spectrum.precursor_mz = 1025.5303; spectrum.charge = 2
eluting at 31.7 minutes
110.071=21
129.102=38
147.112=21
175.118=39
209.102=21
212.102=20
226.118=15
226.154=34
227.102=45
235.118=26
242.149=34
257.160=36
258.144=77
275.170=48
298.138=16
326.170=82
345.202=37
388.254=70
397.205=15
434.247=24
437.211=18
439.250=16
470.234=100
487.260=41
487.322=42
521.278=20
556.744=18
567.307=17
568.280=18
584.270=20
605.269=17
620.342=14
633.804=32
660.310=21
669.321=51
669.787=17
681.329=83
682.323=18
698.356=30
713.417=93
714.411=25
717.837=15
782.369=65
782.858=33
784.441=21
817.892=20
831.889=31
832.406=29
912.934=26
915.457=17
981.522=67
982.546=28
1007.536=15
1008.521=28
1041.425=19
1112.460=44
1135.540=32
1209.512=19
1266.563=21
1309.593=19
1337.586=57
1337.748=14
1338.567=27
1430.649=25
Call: KPHASVGTHGYMAPEVLQK
Match probability: 98%
Also possible: -
PTMs: none; Elemental formula: C91H144N26O26S; Precursor error: -0.3 ppm; Explained intensity: 45%; Cleavages seen: 12 of 18; Stretches of unproven order: K1-P2, H3-A4, G7-Y11
Labelled peaks: 147.112: y1; 275.170: y2; 388.254: y3; 487.322: y4; 713.417: y6; 784.441: y7; 226.154: b2; 434.247: b4; 521.278: b5; 620.342: b6; 568.280: b11^2; 633.804: b12^2; 669.321: b13^2; 717.837: b14^2; 782.369: b15^2; 129.102: y1-18; 257.160: y2-18; 258.144: y2-17; 345.202: b3-18; 660.310: b13-18^2; 298.138: int APE; 326.170: int PEV; 397.205: int APEV; 439.250: int PEVL; 567.307: int PEVLQ; 110.071: imm. H

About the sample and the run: organism=Homo sapiens. Cleaved with trypsin. MS/MS fragmentation: HCD.